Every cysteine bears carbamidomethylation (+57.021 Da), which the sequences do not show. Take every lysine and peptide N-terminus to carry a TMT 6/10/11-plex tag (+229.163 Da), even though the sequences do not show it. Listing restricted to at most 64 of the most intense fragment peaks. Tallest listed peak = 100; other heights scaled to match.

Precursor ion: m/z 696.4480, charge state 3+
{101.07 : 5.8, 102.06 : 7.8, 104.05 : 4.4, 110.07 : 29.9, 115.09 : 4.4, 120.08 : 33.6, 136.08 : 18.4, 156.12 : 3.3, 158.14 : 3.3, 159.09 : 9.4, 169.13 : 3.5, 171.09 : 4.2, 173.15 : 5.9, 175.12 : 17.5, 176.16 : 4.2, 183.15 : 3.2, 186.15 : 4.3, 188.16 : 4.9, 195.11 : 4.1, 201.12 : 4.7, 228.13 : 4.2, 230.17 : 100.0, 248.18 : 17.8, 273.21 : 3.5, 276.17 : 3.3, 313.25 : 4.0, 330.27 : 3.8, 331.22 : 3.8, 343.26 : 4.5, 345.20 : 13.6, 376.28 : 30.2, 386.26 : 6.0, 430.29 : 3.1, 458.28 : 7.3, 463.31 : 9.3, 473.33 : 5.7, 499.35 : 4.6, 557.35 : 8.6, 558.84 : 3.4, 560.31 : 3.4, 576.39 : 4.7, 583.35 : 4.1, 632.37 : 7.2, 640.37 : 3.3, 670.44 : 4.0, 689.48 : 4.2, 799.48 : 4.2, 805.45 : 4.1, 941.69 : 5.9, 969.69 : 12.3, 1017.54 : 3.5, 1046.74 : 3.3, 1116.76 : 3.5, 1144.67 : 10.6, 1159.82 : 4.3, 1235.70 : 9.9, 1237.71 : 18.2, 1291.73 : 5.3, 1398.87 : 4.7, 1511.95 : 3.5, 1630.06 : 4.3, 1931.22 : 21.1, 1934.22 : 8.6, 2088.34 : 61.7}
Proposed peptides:
- DIVLEEIKLISK - 99%
Modified residues: only the fixed ones
Calculated mass: 2086.3222 Da
Mass error: -0.0 ppm
Bonds covered: 11 of 11
Source protein: Molybdenum cofactor biosynthesis protein 1 (MOCS1, Q9NZB8)
Residues: 614-625
Fragment ions:
ion	m/z
Imm-E	102.06
intact tag	230.17
b1	345.20
y1	376.28
a2	430.29
b2	458.28
y2	463.31
b3	557.35
y3	576.39
b4	670.44
y4	689.48
b5	799.48
y5	1046.74
y6	1159.82
b8	1398.87
b9	1511.95
y10	1630.06

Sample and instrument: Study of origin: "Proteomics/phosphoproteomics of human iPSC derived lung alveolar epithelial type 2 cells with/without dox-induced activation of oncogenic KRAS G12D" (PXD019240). The sample was prepared from Homo sapiens. The sample: strain: iPSC line with NKX2-1 GFP and SFTPC tdTomato reporters; material: iPSC-derived alveolar epithelial type 2 cells; genotype: doxycycline-inducible KRAS G12D in AAVS1; extract: whole proteome; tmt mix: doxycycline vs vehicle. The sample was digested using trypsin. MS/MS acquired on Q Exactive HF-X. Fragment m/z values are singly charged equivalents where a charge could be assigned, and as recorded otherwise.